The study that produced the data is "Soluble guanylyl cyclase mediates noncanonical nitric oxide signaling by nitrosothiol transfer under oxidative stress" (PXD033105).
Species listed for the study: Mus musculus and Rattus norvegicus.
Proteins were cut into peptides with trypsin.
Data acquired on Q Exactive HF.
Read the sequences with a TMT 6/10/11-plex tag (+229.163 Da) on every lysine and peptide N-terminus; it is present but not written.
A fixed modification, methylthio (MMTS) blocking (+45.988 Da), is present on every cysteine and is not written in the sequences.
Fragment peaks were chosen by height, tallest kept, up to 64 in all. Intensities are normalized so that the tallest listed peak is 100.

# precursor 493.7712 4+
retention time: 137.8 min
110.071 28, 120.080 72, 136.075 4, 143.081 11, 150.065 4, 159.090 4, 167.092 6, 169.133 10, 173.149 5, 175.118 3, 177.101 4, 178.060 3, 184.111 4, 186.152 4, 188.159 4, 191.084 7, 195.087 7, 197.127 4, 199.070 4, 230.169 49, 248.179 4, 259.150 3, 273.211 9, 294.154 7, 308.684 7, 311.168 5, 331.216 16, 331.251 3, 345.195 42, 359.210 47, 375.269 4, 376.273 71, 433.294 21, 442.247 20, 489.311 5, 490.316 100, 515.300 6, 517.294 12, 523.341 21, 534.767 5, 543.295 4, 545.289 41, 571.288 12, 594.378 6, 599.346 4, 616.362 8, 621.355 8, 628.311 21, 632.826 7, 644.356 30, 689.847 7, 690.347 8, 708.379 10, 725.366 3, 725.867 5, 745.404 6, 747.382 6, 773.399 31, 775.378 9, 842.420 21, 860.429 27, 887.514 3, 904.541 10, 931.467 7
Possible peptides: {"DPEGFVGHPVNAFK": "99%"}
Chemical formula: C86[13C]8H140N20[15N]2O24
Precursor mass error: -3.2 ppm
Intensity explained: 46%
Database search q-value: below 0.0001
Stretches of unproven order: V6-G7, P9-V10
Fragment ions: 120.080 (immonium F), 376.273 (y1), 230.169 (cleaved tag), 345.195 (b1), 110.071 (immonium H), 523.341 (y2), 628.311 (b4), 442.247 (b2), 571.288 (b3), 904.541 (y6), 775.378 (b5), 690.347 (b11 2+ iso1), 294.154 (internal VGH), 931.467 (b7), 632.826 (b10 2+), 689.847 (b11 2+), 747.382 (a5), 594.378 (y3), 311.168 (internal PVN), 725.867 (b12 2+ iso1), 534.767 (b8 2+), 599.346 (y9 2+), 543.295 (y13 3+), 887.514 (y6-NH3), 725.366 (b12 2+)